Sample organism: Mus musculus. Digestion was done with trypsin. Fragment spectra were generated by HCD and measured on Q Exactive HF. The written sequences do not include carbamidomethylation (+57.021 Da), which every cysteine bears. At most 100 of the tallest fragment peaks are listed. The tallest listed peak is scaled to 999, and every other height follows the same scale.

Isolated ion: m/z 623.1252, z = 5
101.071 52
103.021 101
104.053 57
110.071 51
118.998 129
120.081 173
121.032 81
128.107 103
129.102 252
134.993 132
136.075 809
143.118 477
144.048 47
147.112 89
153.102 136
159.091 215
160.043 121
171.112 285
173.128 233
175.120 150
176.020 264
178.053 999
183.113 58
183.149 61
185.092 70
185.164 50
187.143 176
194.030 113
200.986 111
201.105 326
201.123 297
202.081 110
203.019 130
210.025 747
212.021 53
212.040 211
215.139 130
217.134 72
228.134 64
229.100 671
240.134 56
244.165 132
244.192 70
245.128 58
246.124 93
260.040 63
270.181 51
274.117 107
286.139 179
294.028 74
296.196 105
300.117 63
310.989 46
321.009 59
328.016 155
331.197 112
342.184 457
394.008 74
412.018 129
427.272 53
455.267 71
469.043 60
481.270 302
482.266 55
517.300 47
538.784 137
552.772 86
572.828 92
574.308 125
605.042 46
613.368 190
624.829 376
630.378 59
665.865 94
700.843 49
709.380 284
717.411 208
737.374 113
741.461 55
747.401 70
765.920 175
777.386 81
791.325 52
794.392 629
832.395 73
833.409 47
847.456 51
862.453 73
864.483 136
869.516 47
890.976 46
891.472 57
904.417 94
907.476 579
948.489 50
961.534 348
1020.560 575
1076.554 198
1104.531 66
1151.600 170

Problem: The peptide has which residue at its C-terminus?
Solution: Lysine (K).

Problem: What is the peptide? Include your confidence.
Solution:
* VTITCKASQDINSYLSWFQQKPGKSPK (0.99)

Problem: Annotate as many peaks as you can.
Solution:
mz,ion
147.112,y1
244.165,y2
331.197,y3
613.368,y6
741.461,y7
869.516,y8
572.828,y10++
665.865,y11++
709.380,y12++
765.920,y13++
847.456,y14++
890.976,y15++
201.123,b2
1104.531,b10
552.772,b10++
129.102,y1-H2O
183.113,b2-H2O
296.196,b3-H2O
700.843,b13-H2O++
173.128,a2
101.071,immonium Q
120.081,immonium F
136.075,immonium Y
159.091,immonium W
891.472,y15++ isotope

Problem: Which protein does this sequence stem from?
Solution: Ig kappa chain V-V region L6 (P01638), residues 39 to 65 (shared; other genes: 3).

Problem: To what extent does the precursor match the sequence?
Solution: Since the calculated m/z is 623.1245, the error works out to +1.2 ppm.

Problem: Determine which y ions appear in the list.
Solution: y1, y2, y3, y6, y7, y8, y10, y11, y12, y13, y14 and y15.

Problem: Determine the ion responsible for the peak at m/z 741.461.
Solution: Ion: y7. m/z: 741.461. Corresponds to the last 7 residues (KPGKSPK), charge 1+.